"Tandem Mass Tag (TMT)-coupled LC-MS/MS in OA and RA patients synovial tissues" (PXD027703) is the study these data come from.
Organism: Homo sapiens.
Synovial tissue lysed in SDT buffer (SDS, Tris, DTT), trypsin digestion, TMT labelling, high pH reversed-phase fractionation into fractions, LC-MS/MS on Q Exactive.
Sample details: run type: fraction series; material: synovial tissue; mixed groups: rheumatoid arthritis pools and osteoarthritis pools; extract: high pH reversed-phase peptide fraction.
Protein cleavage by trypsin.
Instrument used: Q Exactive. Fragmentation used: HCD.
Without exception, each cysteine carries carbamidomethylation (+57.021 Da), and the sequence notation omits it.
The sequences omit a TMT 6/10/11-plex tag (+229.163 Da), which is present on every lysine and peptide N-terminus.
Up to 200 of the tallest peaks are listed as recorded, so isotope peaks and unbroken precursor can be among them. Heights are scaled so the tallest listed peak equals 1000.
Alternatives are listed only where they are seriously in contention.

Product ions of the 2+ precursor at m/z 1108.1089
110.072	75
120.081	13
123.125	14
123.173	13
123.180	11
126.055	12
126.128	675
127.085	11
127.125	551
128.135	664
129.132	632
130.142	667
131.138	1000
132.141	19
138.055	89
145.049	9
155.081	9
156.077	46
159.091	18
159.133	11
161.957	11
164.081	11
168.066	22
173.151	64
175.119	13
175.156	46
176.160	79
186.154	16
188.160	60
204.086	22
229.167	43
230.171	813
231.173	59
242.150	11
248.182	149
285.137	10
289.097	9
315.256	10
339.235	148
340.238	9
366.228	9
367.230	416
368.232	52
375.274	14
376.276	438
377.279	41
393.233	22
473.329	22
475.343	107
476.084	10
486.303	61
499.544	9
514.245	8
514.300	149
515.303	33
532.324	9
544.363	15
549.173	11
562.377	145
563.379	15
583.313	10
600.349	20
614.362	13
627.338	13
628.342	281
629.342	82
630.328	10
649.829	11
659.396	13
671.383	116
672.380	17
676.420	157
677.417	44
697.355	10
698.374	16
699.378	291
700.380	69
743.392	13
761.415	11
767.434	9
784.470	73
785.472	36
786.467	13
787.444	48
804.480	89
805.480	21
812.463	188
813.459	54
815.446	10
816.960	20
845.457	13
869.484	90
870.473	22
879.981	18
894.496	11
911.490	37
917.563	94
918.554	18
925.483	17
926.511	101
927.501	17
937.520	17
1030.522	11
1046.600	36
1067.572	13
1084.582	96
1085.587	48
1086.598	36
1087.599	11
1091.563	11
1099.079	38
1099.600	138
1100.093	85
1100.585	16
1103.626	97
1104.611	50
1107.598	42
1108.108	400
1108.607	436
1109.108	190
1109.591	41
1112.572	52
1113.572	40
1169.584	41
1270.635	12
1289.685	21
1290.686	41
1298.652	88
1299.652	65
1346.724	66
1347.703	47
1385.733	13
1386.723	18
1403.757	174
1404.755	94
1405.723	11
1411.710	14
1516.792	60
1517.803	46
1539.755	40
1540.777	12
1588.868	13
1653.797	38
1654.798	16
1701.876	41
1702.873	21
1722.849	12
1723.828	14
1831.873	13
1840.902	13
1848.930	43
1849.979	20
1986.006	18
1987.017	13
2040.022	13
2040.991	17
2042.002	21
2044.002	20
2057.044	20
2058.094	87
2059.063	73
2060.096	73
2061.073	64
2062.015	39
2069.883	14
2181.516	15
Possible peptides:
1) HFNALGGWGELQNSVK [99%]
Formula: C95[13C]8H157N25[15N]2O27
Precursor error: +3.7 ppm
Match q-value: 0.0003
Observed mass: 2214.203 Da
Order taken from the database: none
Peaks accounted for: 376.28 (y1+), 475.34 (y2+), 562.38 (y3+), 676.42 (y4+), 804.48 (y5+), 917.56 (y6+), 1046.60 (y7+), 1103.63 (y8+), 1346.72 (y10+), 1403.76 (y11+), 367.23 (b1+), 514.30 (b2+), 628.34 (b3+), 699.38 (b4+), 812.46 (b5+), 869.48 (b6+), 926.51 (b7+), 1112.57 (b8+), 1298.65 (b10+), 649.83 (b10++), 544.36 (y3-H2O+), 659.40 (y4-NH3+), 787.44 (y5-NH3+), 1385.73 (y11-H2O+), 1386.72 (y11-NH3+), 697.36 (b11-H2O++), 1722.85 (b14-H2O+), 1723.83 (b14-NH3+), 339.24 (a1+), 486.30 (a2+), 600.35 (a3+), 671.38 (a4+), 784.47 (a5+), 1099.60 (precursor-NH3++), 1108.11 (precursor++), 242.15 (int. LQ), 110.07 (immonium H), 120.08 (immonium F), 159.09 (immonium W), 230.17 (tag ion), 126.13 (reporter ion), 127.13 (reporter ion), 128.14 (reporter ion), 129.13 (reporter ion), 130.14 (reporter ion), 131.14 (reporter ion), 132.14 (reporter ion iso1), 231.17 (tag ion iso1), 340.24 (a1+ iso1), 368.23 (b1+ iso1), 377.28 (y1+ iso1), 515.30 (b2+ iso1), 563.38 (y3+ iso1), 629.34 (b3+ iso1), 672.38 (a4+ iso1), 700.38 (b4+ iso1), 785.47 (a5+ iso1), 805.48 (y5+ iso1), 1100.09 (precursor-NH3++ iso1), 1100.59 (precursor-NH3++ iso2), 1108.61 (precursor++ iso1), 1109.11 (precursor++ iso2), 1113.57 (b8+ iso1), 1299.65 (b10+ iso1), 1404.76 (y11+ iso1)